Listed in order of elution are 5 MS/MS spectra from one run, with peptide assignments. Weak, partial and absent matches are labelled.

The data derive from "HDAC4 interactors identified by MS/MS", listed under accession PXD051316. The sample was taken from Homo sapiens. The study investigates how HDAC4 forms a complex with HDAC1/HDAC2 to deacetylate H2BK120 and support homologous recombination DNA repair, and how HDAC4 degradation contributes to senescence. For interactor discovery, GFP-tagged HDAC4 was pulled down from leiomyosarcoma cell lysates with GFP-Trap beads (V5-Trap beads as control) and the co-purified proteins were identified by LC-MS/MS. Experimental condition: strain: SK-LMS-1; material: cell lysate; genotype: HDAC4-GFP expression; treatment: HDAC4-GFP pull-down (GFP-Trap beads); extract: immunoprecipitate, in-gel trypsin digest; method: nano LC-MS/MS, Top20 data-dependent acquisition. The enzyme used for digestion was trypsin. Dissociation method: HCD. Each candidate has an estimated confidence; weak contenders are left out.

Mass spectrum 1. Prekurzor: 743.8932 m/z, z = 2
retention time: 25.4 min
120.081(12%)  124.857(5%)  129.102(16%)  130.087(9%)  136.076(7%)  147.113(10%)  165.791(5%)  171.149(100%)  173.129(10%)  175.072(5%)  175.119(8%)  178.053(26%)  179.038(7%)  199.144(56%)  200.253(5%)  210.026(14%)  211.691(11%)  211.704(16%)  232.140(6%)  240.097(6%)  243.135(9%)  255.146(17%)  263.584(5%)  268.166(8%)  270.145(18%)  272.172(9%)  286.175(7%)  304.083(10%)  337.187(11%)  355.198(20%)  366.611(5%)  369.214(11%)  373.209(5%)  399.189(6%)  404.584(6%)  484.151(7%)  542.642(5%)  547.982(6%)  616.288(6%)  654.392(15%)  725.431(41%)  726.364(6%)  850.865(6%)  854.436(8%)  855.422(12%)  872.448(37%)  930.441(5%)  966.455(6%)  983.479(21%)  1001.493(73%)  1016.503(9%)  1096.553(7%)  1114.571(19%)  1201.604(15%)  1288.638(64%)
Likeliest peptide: VVSSIEQKTE[-18.0106]GAEK
ID confidence: 30%
Also possible: VVSSIEQKTEGAE[-18.0106]K (confidence 30%); VVSSIEQKT[-18.0106]EGAEK (confidence 30%)
Positional isomers that this scan does not fully resolve.
Protein: 14-3-3 protein zeta/delta (YWHAZ, P63104) | Position in protein: 61-74 | Neutral mass: 1485.772 Da
Peak identities (best match): a_2 at 171.149, y_9 at 1001.493, y_12 at 1288.638, b_2 at 199.144, y_8 at 872.448, y_9-H2O at 983.479, b_4-H2O at 355.198, y_10 at 1114.571, y_1-H2O at 129.102, y_11 at 1201.604, y_8-NH3 at 855.422, y_1 at 147.113, internal IE at 243.135, y_1-NH3 at 130.087, y_8-H2O at 854.436, b_3-H2O at 268.166, b_3 at 286.175, y_10-H2O at 1096.553, b_7-NH3 at 726.364, internal E[-18.0106]GA at 240.097, y_6 at 616.288, internal SS at 175.072, b_4 at 373.209

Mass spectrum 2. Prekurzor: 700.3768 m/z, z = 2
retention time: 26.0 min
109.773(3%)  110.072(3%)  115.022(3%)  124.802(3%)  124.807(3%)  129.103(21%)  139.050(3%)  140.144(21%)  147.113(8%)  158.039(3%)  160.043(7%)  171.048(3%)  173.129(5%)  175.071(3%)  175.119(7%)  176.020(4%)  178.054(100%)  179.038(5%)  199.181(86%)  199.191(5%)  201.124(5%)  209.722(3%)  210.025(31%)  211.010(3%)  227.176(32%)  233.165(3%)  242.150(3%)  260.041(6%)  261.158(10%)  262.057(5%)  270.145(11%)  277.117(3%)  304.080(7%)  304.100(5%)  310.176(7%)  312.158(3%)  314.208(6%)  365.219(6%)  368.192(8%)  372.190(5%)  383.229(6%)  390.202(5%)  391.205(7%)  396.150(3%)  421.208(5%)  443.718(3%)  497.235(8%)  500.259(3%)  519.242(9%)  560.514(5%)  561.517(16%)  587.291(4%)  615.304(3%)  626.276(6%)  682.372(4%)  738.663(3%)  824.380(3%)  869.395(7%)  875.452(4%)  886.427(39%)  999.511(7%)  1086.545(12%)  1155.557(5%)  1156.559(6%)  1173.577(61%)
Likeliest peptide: IISSIE[-18.0106]QKEENK
ID confidence: 80%
Neutral mass: 1398.739 Da
Peak identities: a_2 at 199.181, y_10 at 1173.577, y_7 at 886.427, b_2 at 227.176, y_1-H2O at 129.103, y_9 at 1086.545, y_2 at 261.158, y_4 at 519.242, y_1 at 147.113, internal E[-18.0106]QK at 368.192, internal E[-18.0106]QKE at 497.235, y_8 at 999.511, y_7-NH3 at 869.395, b_4-H2O at 383.229, y_10-NH3 at 1156.559, b_3 at 314.208, y_3-H2O at 372.190, y_3 at 390.202, y_10-H2O at 1155.557, internal IS-CO at 173.129, internal IS at 201.124, y_10++ at 587.291, y_7++ at 443.718, internal SS at 175.071, y_8++ at 500.259, internal SIE[-18.0106] at 312.158

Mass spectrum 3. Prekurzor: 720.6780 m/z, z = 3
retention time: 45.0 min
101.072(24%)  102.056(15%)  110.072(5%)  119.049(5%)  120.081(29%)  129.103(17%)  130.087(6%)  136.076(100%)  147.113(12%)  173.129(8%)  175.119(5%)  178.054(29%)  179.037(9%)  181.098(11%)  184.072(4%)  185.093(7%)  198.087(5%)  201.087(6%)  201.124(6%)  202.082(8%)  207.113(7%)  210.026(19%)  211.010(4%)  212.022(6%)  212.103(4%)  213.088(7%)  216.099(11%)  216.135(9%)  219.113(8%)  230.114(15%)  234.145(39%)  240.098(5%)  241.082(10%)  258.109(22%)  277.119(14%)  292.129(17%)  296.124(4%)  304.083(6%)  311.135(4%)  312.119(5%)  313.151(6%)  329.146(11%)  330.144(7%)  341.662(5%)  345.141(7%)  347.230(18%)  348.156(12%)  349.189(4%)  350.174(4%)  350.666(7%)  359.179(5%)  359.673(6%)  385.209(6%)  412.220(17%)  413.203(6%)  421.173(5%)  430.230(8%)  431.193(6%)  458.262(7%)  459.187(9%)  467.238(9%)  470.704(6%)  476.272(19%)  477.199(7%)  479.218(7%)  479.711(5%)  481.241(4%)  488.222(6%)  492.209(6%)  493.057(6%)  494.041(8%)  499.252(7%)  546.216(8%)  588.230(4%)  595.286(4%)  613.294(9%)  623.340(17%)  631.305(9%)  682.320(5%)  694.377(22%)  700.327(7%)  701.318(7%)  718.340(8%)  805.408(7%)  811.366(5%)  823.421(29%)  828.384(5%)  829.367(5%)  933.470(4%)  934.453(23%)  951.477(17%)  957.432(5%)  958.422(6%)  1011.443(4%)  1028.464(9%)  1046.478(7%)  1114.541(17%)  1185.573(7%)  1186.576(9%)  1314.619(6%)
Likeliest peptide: QTTVSNSQQ[+0.9840]AYQEAFEISK
ID confidence: 95%
Mods: deamidation on Q9 | Elemental formula: C92H142N24O36 | Precursor error: +4.8 ppm | Bonds covered: 15 of 18 | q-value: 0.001 | Protein: 14-3-3 protein beta/alpha (YWHAB, P31946) | Position in protein: 141-159 | Neutral mass: 2159.012 Da
Peak identities: immonium Y at 136.076, y_2 at 234.145, y_7 at 823.421, immonium F at 120.081, a_1 at 101.072, y_8-NH3 at 934.453, internal QQ[+0.9840] at 258.109, y_6 at 694.377, y_4 at 476.272, y_3 at 347.230, y_8 at 951.477, y_9 at 1114.541, y_1-H2O at 129.103, y_5 at 623.340, internal YQ at 292.129, immonium E at 102.056, b_2 at 230.114, internal FE at 277.119, y_1 at 147.113, internal EAF at 348.156, internal QQ[+0.9840]A at 329.146, internal SQ at 216.099, y_2-H2O at 216.135, b_6 at 631.305, internal NSQQ[+0.9840] at 459.187, b_10-H2O at 1028.464, b_6-H2O at 613.294, y_10 M+1 at 1186.576, y_8-H2O++ at 467.238, internal SN at 202.082, b_7 at 718.340, b_4 at 430.230, internal TV-CO at 173.129, internal AF at 219.113, y_7-H2O at 805.408, y_4-H2O at 458.262, b_7-NH3 at 701.318, internal EAFE at 477.199, b_2-NH3 at 213.088, internal EAF-H2O at 330.144, internal SQQ[+0.9840] at 345.141, b_10 at 1046.478, b_5-H2O at 499.252, y_10 at 1185.573, b_7-H2O at 700.327, b_9-NH3 at 958.422, y_1-NH3 at 130.087, b_4-NH3 at 413.203, internal TV at 201.124, internal Q[+0.9840]A at 201.087, b_3-H2O at 313.151, internal QQ[+0.9840]AY at 492.209, y_11 at 1314.619, internal SQ-H2O at 198.087, internal YQE at 421.173, b_9-H2O at 957.432, b_8-H2O at 828.384, b_8-NH3 at 829.367, b_2-H2O at 212.103, y_8-H2O at 933.470, internal SN-H2O at 184.072

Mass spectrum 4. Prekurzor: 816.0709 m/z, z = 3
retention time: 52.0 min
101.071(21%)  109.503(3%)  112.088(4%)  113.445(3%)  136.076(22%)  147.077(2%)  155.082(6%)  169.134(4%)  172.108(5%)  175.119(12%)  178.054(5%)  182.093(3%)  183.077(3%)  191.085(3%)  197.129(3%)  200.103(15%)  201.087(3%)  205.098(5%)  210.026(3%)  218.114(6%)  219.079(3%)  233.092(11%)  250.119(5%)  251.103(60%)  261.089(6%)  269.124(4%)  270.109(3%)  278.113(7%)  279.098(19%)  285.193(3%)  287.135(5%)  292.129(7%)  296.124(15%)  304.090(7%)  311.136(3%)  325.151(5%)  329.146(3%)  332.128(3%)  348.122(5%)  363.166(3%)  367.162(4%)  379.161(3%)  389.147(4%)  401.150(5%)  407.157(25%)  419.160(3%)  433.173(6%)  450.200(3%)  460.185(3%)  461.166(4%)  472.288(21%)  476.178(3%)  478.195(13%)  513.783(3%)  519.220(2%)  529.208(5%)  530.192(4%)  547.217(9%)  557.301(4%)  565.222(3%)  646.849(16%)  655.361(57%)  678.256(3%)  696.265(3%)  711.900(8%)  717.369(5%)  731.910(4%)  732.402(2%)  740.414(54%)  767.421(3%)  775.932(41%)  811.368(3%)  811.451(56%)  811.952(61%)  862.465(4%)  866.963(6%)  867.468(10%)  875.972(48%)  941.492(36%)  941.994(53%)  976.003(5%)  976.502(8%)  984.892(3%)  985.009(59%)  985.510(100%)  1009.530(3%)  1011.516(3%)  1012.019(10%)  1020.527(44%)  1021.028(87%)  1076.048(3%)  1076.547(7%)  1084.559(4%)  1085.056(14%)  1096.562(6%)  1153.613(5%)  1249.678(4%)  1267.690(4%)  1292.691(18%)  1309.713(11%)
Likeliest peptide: N[+0.9840]YQASMEAAGIPVSFGGHRPLSR
ID confidence: 70%
Also possible: NYQ[+0.9840]ASMEAAGIPVSFGGHRPLSR (confidence 25%)
Positional isomers that this scan does not fully resolve.
Protein: Histone deacetylase 4 (HDAC4, P56524) | Position in protein: 607-629 | Neutral mass: 2445.191 Da
Peak identities (best match): y_19++ M+1 at 985.510, y_20++ M+1 at 1021.028, y_16++ M+1 at 811.952, a_2 at 251.103, y_19++ at 985.009, y_12++ at 655.361, y_16++ at 811.451, y_14++ at 740.414, y_18++ M+1 at 941.994, y_17++ at 875.972, y_20++ at 1020.527, y_15++ at 775.932, y_18++ at 941.492, b_3 at 407.157, immonium Y at 136.076, y_4 at 472.288, immonium Q at 101.071, b_2 at 279.098, y_12-NH3 at 1292.691, y_12-NH3++ at 646.849, internal QA at 200.103, b_4 at 478.195, y_1 at 175.119, y_12 at 1309.713, y_17-H2O++ M+1 at 867.468, y_20-NH3++ at 1012.019, b_5-H2O at 547.217, y_19-NH3++ at 976.502, y_13++ at 711.900, y_21-NH3++ M+1 at 1076.547, internal YQ at 292.129, y_17-H2O++ at 866.963, b_2-H2O at 261.089, y_10-NH3 at 1096.562, internal QA-CO at 172.108, y_19-H2O++ at 976.003, internal FG at 205.098, internal QAS at 287.135, internal SME at 348.122, y_21++ at 1084.559, y_8-NH3 at 862.465, internal QAS-H2O at 269.124, b_3-H2O at 389.147, y_10++ at 557.301, internal PV-CO at 169.134, b_4-NH3 at 461.166, immonium R-NH3 at 112.088, b_4-H2O at 460.185, y_20-H2O++ at 1011.516, internal EA at 201.087, internal ASME at 419.160, internal EAAG at 329.146, b_6-H2O at 678.256, internal MEA at 332.128, a_4 at 450.200, y_21-NH3++ at 1076.048, y_9++ at 513.783, internal SM-CO at 191.085, y_9-NH3 at 1009.530, b_5 at 565.222, internal EA-H2O at 183.077, a_3 at 379.161, internal YQA at 363.166, internal PV at 197.129, y_15-NH3++ at 767.421, b_6 at 696.265, internal SM at 219.079

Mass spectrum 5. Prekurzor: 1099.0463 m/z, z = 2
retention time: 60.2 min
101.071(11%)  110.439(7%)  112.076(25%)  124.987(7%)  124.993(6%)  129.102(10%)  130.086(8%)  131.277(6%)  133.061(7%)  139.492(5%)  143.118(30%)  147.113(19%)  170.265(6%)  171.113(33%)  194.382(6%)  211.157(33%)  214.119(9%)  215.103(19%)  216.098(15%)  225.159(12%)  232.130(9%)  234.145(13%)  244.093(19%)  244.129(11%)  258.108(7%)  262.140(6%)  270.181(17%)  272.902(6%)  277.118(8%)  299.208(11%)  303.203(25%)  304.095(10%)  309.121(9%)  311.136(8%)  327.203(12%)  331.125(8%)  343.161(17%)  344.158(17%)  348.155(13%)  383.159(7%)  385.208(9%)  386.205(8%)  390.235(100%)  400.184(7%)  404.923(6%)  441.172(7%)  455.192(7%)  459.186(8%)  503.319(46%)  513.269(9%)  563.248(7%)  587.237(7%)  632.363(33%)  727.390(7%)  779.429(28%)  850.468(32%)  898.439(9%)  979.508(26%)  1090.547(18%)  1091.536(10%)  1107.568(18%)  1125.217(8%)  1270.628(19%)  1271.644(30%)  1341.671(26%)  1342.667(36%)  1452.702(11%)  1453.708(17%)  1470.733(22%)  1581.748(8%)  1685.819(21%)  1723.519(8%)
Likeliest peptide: GIVDQSQQAYQEAFEISK[+27.9949]K
ID confidence: 90%
Mods: formylation on K18 | Elemental formula: C96H149N25O34 | Precursor error: +3.7 ppm | Bonds covered: 15 of 18 | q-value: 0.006 | Protein: 14-3-3 protein zeta/delta (YWHAZ, P63104) | Position in protein: 140-158 | Neutral mass: 2196.078 Da
Peak identities: y_3 at 390.235, y_4 at 503.319, y_11 M+1 at 1342.667, b_2 at 171.113, y_5 at 632.363, y_7 at 850.468, a_2 at 143.118, y_6 at 779.429, y_8 at 979.508, y_11 at 1341.671, y_2 at 303.203, internal VD at 215.103, y_1 at 147.113, internal DQ at 244.093, y_10 at 1270.628, y_9 at 1107.568, internal VDQ at 343.161, b_3 at 270.181, internal QSQ at 344.158, y_12-NH3 M+1 at 1453.708, internal QS at 216.098, internal EAF at 348.155, internal SK[+27.9949] at 244.129, y_12-NH3 at 1452.702, immonium Q at 101.071, y_1-H2O at 129.102, b_4 at 385.208, b_5 at 513.269, y_1-NH3 at 130.086, internal DQSQ at 459.186, internal DQS at 331.125, internal FE at 277.118, internal QE at 258.108